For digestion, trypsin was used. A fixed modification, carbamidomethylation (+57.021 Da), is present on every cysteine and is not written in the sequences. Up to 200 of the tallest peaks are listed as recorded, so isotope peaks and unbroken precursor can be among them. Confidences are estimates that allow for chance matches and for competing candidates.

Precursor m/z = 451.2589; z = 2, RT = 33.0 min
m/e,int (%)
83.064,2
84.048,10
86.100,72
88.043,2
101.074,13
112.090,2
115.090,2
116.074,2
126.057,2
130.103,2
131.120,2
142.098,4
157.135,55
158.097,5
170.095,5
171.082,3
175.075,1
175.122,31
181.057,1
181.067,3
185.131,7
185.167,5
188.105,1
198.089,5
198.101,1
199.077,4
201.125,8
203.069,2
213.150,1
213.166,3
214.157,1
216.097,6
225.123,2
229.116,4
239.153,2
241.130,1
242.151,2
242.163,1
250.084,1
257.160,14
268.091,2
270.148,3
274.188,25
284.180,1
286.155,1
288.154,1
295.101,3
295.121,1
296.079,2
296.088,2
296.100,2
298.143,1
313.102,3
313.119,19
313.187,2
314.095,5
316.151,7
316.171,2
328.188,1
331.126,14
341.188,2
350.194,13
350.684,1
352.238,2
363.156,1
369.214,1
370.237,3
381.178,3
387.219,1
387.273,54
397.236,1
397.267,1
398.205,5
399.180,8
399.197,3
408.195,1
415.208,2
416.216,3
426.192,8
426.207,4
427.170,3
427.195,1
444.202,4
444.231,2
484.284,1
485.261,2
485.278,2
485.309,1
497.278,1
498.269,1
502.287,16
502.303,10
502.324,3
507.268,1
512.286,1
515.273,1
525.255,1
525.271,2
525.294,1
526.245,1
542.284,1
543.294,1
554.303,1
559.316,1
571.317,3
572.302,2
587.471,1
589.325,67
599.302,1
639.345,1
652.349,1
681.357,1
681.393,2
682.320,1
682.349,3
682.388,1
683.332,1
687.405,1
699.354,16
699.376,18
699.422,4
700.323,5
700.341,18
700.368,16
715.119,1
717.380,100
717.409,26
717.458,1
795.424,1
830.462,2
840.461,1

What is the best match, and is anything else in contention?
AIQSDIVR - 0.99

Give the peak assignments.
717.38: y6+
589.33: y5+
157.14: a2+
387.27: y3+
175.12: y1+
274.19: y2+
699.38: y6-H2O+
700.37: y6-NH3+
257.16: y2-NH3+
331.13: internal QSD
350.19: y6-H2O++
502.30: y4+
185.13: b2+
316.15: internal SDI
216.10: internal QS
198.09: internal QS-H2O
571.32: y5-H2O+
370.24: y3-NH3+
485.28: y4-NH3+
830.46: y7+
242.15: internal IQ
313.19: b3+
572.30: y5-NH3+
188.11: internal QS-CO
298.14: internal SDI-H2O
328.19: internal DIV
484.28: y4-H2O+
214.16: internal IQ-CO
350.68: y6-NH3++

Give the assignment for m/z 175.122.
The ion y1+ gives the peak at m/z 175.122; it corresponds to the last residue (R), charge 1+.

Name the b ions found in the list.
b2 and b3.

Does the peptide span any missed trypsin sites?
The peptide contains none.